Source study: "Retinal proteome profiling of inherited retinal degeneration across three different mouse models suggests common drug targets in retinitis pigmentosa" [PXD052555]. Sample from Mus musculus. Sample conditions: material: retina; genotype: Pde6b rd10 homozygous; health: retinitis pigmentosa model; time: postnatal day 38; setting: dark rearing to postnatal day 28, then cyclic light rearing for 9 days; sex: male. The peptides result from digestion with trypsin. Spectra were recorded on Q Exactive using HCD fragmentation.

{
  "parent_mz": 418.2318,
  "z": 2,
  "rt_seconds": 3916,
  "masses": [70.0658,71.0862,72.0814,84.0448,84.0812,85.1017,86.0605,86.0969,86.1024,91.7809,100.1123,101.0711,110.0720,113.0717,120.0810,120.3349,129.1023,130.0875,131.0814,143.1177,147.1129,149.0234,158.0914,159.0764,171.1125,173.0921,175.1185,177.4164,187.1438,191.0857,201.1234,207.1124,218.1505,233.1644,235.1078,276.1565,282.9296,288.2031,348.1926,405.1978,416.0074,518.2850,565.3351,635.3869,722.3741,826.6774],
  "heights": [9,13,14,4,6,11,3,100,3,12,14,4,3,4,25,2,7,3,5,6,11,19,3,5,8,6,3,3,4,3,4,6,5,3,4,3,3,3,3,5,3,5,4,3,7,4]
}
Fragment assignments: y1 (147.11), y2 (276.16), y3 (405.20), y4 (518.29), y6 (722.37), b2 (171.11), y1-18 (129.10), y1-17 (130.09), a2 (143.12), Imm-E-18 (84.04), Imm-K-17 (84.08), Imm-L/I (86.10), Imm-F (120.08)
Ranking:
1. LGFLEEK	99%
Elemental formula: C39H62N8O12
Calculated mass: 834.4487 Da
Precursor error: +0.4 ppm
Intensity explained: 50%
Source protein: A-type potassium channel modulatory protein DPP6 (Dpp6, Q9Z218)
Residues: 619-625
Taxon: Mus musculus
Precursor neutral mass: 834.449 Da
Order not shown by the fragments: none